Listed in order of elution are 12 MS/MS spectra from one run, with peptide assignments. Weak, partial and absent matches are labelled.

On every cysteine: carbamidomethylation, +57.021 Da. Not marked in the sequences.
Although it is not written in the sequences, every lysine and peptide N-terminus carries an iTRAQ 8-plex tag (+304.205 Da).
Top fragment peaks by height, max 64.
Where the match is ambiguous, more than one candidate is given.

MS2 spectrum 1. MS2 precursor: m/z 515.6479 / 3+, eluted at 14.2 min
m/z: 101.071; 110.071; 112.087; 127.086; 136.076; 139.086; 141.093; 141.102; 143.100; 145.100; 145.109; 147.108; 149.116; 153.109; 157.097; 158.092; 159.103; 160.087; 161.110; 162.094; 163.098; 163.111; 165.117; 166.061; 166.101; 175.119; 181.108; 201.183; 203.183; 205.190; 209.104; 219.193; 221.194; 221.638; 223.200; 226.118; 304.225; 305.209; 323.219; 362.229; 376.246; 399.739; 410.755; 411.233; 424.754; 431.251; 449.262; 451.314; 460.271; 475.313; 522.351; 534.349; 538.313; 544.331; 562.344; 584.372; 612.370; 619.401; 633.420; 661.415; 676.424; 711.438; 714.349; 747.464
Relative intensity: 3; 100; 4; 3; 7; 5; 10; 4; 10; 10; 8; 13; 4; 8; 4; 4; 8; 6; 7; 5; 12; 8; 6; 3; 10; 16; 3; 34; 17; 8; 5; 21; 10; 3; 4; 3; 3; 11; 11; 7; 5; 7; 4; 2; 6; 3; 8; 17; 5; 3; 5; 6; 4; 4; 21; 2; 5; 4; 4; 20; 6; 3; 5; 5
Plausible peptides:
1. GSLVHAGPAK, probability 0.99
Mods: only the fixed ones; Share of listed intensity explained: 40%
Fragment ions: immonium H (110.071); internal AGP (226.118); whole tag (305.209); b1 (362.229); b5++ (399.739); b2-H2O (431.251); b2 (449.262); y1 (451.314); y2 (522.351); a3 (534.349); b3-H2O (544.331); b3 (562.344); y3 (619.401); a4 (633.420); b4 (661.415); y4 (676.424); y5 (747.464)

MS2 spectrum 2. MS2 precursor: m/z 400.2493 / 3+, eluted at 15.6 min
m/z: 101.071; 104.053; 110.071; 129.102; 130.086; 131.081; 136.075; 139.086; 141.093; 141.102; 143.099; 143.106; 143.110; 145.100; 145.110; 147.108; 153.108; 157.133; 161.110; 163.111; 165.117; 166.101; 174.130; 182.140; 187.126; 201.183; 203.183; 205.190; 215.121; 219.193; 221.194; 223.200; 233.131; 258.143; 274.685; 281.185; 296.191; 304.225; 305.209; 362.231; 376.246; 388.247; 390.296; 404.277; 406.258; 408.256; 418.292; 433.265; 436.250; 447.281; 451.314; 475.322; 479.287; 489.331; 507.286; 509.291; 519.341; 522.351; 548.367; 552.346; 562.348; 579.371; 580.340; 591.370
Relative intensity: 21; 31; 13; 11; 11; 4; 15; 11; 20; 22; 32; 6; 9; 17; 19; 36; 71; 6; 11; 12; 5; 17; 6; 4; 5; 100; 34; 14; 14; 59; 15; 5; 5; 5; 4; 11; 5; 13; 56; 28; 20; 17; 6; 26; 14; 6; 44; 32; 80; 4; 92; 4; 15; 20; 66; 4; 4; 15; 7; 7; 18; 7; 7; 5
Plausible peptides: no reliable match

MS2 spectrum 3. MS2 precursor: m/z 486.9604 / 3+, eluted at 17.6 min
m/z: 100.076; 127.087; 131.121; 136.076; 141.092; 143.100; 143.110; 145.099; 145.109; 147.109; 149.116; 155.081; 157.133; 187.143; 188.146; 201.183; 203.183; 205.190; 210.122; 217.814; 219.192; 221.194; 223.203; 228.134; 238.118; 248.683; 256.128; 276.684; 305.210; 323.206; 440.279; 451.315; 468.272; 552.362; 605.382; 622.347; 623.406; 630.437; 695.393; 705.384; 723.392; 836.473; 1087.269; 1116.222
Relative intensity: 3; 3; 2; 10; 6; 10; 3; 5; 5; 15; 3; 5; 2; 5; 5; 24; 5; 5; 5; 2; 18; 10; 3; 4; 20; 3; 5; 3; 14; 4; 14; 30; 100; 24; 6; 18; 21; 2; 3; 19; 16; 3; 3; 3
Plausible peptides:
1. YPGTIATK, probability 0.85
Mods: only the fixed ones; Share of listed intensity explained: 62%
Fragment ions: internal PG-CO (127.087); immonium Y (136.076); internal PG (155.081); internal PGT-H2O (238.118); internal PGT (256.128); y2++ (276.684); whole tag (305.210); a1 (440.279); y1 (451.315); b1 (468.272); y2 (552.362); y3-H2O (605.382); b3 (622.347); b4-H2O (705.384); b4 (723.392); b5 (836.473)

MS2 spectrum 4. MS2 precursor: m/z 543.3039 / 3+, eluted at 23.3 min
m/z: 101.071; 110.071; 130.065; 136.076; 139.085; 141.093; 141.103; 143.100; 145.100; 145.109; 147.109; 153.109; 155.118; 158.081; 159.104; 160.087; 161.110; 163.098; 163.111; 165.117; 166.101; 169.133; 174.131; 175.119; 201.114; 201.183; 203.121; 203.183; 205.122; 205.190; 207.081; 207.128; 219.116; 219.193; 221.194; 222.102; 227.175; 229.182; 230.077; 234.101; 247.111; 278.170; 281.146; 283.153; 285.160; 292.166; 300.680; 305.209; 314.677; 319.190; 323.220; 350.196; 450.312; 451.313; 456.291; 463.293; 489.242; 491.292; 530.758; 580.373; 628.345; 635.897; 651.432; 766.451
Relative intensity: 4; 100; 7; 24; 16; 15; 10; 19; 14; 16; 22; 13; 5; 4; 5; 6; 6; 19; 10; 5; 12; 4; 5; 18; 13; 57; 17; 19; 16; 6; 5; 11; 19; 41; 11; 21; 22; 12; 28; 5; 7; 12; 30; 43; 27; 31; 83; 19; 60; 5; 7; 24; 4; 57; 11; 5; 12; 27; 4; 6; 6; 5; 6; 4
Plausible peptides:
1. WHAYDTVK, probability 0.65
Fragment ions: immonium H (110.071); immonium Y (136.076); whole tag (305.209); b2++ (314.677); b3++ (350.196); y1 (451.313); a1 (463.293); b5++ (489.242); b1 (491.292); b6-H2O++ (530.758); b2 (628.345); y3 (651.432); y4 (766.451)

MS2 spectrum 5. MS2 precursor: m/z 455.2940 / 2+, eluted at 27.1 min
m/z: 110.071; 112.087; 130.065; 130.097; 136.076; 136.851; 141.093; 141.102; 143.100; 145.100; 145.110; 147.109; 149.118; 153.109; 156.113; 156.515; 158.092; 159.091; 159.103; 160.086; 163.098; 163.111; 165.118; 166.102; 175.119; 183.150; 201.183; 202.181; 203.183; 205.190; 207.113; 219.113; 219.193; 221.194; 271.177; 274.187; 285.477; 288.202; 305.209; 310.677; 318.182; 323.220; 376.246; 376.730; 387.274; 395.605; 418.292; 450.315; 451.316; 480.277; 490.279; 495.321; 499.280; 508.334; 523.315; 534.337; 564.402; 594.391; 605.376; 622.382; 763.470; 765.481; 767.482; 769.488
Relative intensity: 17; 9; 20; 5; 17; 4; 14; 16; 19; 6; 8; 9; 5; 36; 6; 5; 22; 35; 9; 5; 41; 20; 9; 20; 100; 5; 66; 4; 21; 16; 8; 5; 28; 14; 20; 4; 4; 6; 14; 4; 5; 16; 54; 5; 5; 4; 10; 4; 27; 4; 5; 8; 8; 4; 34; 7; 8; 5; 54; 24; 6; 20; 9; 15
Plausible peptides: no peptide assigned

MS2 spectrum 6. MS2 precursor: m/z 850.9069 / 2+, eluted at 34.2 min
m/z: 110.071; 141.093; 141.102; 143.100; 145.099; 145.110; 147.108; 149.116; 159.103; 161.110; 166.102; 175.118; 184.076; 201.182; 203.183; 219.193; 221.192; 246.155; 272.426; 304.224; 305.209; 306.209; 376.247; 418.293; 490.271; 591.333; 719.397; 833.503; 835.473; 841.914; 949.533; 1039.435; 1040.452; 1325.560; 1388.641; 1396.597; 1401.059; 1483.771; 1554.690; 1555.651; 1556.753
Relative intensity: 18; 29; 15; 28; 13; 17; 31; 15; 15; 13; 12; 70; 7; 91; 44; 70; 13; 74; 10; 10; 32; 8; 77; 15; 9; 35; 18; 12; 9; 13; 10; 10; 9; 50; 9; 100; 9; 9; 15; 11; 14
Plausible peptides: no reliable match

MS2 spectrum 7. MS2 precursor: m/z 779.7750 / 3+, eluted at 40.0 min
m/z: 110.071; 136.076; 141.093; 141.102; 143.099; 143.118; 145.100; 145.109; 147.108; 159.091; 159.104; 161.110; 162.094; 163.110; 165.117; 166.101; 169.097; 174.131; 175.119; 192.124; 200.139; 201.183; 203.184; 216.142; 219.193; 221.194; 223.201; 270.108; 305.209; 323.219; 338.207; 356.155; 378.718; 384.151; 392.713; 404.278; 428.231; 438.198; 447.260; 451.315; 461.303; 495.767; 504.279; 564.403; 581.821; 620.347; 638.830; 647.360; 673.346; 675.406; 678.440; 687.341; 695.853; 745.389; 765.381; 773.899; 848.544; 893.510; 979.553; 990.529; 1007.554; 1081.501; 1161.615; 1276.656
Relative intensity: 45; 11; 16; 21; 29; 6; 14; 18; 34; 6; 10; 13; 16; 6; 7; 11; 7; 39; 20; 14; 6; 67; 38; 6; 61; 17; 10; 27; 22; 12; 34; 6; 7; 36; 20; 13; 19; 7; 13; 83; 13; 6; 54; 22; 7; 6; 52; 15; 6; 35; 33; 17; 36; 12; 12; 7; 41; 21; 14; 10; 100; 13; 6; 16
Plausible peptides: unassigned

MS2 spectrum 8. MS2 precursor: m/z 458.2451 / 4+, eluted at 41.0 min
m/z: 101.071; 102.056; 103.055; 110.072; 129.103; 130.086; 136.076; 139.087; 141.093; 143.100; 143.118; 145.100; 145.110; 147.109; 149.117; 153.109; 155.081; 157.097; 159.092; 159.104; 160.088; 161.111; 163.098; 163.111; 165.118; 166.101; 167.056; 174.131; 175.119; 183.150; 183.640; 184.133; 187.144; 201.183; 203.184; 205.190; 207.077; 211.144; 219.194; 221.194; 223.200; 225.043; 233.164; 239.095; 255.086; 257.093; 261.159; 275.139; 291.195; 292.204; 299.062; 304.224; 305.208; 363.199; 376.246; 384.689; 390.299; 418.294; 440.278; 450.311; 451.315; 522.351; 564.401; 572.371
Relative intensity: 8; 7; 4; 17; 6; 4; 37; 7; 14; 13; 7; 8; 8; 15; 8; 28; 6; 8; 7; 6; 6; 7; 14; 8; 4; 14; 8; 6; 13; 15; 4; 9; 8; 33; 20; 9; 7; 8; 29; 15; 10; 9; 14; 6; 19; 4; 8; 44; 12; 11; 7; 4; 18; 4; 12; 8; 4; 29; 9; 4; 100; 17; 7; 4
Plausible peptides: no confident match

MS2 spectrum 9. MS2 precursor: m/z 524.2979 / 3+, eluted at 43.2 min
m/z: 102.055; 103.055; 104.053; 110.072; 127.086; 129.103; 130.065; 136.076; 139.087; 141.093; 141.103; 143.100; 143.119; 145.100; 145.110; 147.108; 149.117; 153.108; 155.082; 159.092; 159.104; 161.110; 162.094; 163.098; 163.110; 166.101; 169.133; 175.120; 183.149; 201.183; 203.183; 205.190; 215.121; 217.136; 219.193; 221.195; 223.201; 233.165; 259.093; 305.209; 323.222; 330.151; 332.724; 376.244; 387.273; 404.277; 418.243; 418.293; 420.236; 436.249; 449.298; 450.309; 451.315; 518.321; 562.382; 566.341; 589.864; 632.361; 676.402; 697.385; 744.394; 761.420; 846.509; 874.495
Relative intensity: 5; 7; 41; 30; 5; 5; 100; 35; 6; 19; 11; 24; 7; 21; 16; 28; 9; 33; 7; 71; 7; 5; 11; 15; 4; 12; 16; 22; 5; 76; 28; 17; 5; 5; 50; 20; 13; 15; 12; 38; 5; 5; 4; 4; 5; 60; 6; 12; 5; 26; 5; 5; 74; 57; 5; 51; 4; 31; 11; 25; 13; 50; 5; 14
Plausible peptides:
1. VNWGIMDK, probability 0.55
2. VNWGLMDK, probability 0.35
Fragment ions under the best match: immonium M (104.053); immonium W (159.092); whole tag (305.209); b1 (404.277); y1 (451.315); b2 (518.321); y2 (566.341); a3 (676.402); y3 (697.385); b4-NH3 (744.394); b4 (761.420)

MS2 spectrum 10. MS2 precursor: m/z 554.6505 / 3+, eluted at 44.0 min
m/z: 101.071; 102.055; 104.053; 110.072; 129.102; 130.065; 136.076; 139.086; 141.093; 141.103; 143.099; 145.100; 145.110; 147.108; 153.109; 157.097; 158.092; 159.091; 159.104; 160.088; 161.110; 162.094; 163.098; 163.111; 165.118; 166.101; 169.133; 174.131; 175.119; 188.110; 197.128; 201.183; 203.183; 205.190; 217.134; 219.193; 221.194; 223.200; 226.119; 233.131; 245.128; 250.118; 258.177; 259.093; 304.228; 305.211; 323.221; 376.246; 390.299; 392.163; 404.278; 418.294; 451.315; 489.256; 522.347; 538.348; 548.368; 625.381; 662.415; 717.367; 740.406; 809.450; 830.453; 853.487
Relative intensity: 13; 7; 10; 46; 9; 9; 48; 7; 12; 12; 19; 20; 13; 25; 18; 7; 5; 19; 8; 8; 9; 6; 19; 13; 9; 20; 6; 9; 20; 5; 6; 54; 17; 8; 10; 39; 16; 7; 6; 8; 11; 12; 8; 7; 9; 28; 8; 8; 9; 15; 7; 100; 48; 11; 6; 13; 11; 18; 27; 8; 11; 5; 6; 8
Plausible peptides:
1. LPFM[+15.9949]IDSSK, probability 0.98
Mods: oxidation on M4; Share of listed intensity explained: 29%
Fragment ions: immonium M (104.053); whole tag (305.211); a1 (390.299); internal PFM[+15.9949] (392.163); b1 (418.294); y1 (451.315); y2 (538.348); y3 (625.381); b3 (662.415); y4 (740.406); b4 (809.450); y5 (853.487)

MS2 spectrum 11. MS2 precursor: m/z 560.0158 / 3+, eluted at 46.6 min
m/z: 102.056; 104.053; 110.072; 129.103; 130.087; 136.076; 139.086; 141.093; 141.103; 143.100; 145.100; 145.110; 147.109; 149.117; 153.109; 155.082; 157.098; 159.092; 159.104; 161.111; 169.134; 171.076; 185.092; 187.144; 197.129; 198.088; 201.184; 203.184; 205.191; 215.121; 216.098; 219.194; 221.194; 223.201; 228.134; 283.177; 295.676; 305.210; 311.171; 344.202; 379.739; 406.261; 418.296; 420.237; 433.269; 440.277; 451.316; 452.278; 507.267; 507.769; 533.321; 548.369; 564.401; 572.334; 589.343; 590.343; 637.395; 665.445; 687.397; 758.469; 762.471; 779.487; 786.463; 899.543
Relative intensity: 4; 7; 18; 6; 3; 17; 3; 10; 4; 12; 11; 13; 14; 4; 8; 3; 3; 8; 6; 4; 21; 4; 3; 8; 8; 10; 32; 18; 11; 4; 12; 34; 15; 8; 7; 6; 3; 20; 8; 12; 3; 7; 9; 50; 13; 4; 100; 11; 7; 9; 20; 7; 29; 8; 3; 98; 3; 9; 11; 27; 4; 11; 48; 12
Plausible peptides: not identified

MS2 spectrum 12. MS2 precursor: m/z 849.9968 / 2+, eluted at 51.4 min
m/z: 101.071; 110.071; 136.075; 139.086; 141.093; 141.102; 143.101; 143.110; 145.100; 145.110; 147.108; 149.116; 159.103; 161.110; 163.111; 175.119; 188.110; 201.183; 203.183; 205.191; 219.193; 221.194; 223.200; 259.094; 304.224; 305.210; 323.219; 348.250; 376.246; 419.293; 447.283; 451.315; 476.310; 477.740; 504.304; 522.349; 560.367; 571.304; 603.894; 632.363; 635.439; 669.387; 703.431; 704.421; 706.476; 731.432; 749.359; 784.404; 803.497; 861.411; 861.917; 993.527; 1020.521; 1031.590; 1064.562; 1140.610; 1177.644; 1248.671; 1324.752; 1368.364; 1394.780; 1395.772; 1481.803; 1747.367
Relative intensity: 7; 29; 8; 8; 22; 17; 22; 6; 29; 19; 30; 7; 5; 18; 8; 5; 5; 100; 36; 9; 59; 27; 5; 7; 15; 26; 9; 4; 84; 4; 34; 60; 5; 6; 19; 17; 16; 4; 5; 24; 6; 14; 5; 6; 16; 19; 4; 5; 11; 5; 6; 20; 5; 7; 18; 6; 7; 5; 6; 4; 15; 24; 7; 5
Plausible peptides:
1. AQQVFDALAK, probability 0.90
Mods: only the fixed ones; Share of listed intensity explained: 34%
Fragment ions: immonium Q (101.071); whole tag (305.210); a1 (348.250); b1 (376.246); y1 (451.315); a2 (476.310); b2 (504.304); y2 (522.349); b3 (632.363); y3 (635.439); a4 (703.431); y4 (706.476); b4 (731.432); y5-H2O (803.497); b6 (993.527); b7 (1064.562); b8 (1177.644); b9 (1248.671)

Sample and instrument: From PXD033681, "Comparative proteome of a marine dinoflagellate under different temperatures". Source organism: Prorocentrum donghaiense. The study asks how temperature changes the proteome of the marine dinoflagellate Prorocentrum donghaiense. Cultures were acclimated semi-continuously at 19, 22, 25 and 28 °C, and two biological replicates per temperature were combined in one iTRAQ 8-plex set that was fractionated before LC-MS/MS. Sample conditions: material: cells; medium: K medium in filtered seawater (30 psu); itraq mix: 19, 22, 25 and 28 °C, two biological replicates each. The digesting enzyme was trypsin. Mass spectrometer: Q Exactive. Fragmentation method: HCD.